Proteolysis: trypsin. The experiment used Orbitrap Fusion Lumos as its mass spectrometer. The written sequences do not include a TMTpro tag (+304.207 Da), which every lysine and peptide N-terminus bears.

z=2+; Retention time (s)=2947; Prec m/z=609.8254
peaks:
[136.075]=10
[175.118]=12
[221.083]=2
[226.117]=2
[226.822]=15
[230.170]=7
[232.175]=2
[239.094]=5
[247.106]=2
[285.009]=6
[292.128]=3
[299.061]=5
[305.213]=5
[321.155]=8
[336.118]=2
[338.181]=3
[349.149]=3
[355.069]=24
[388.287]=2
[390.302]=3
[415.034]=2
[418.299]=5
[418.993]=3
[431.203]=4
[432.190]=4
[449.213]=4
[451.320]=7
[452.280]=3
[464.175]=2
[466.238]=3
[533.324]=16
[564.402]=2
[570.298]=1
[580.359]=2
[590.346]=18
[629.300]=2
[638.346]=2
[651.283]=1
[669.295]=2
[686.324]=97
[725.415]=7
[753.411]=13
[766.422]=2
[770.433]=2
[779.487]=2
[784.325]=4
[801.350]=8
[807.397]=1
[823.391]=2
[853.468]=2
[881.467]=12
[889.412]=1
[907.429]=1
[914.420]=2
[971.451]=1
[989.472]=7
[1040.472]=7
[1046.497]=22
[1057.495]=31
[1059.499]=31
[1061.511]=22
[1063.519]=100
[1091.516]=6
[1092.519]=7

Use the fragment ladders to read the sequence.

A precursor at m/z 609.8254 with charge 2+ means a neutral mass of 1217.636 Da.

With water plus a proton (19.018) as the starting point, the y ladder from the C-terminus reads:
y1 175.118: +156.100 = R
y2 338.181: +163.063 = Y
y3 466.238: +128.057 = Q
y4 629.300: +163.062 = Y
y5 686.324: +57.024 = G
y6 801.350: +115.026 = D
Taking the last y ion from MH+ leaves 417.29 = L/I with the terminal +304.21

b series, N-terminal end first, starting from the mass of a proton (1.007):
b1 418.299: +417.292 = L/I with the terminal +304.21
b2 533.324: +115.025 = D
b3 590.346: +57.022 = G
b4 753.411: +163.065 = Y
b5 881.467: +128.056 = Q
Delta (MH+ - H2O - last b): 319.17 = perhaps R + Y (order unknown)

The peptide that matches is LDGYQYR, with a calculated mass of 1217.637 Da. The masses do not tell L from I, so that choice is not read from the ladders.

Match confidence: confident
Assignments: y5 at 686.32 | b3 at 590.35 | b2 at 533.32 | b4 at 753.41 | b5 at 881.47 | y1 at 175.12 | imm Y at 136.08 | y6 at 801.35 | y2-NH3 at 321.16 | a4 at 725.42 | tag ion at 305.21 | b1 at 418.30 | y3-NH3 at 449.21 | y6-NH3 at 784.33 | int(GYQ) at 349.15 | y2 at 338.18 | y3 at 466.24 | a1 at 390.30 | y5-NH3 at 669.30 | int(DGYQ) at 464.18 | a5 at 853.47 | int(DGY) at 336.12 | y4 at 629.30